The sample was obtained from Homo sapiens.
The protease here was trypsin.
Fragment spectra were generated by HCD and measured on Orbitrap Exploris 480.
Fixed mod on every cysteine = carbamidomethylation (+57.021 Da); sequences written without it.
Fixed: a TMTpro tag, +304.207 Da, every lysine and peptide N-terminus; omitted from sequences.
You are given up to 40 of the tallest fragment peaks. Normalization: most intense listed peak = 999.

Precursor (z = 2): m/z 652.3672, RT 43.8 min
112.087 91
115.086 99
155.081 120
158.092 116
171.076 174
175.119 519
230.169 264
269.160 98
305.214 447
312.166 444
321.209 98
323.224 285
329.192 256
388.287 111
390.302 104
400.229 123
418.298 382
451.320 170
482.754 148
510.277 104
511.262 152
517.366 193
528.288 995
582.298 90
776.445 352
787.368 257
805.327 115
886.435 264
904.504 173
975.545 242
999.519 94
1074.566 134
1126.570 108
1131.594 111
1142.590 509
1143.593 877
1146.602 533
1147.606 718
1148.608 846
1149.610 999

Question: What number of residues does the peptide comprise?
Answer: It contains 10 residues.

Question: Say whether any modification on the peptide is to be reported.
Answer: Modifications to report: none.

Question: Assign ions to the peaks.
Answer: 175.12 is y1, 329.19 is y3, 400.23 is y4, 528.29 is y5, 787.37 is y8, 886.44 is y9, 418.30 is b1, 517.37 is b2, 776.45 is b5, 904.50 is b6, 975.55 is b7, 158.09 is y1-NH3, 312.17 is y3-NH3, 511.26 is y5-NH3, 390.30 is a1, 112.09 is immonium R-NH3, 305.21 is tag ion

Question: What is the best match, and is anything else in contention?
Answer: LVGSDQAPGR, probability 0.99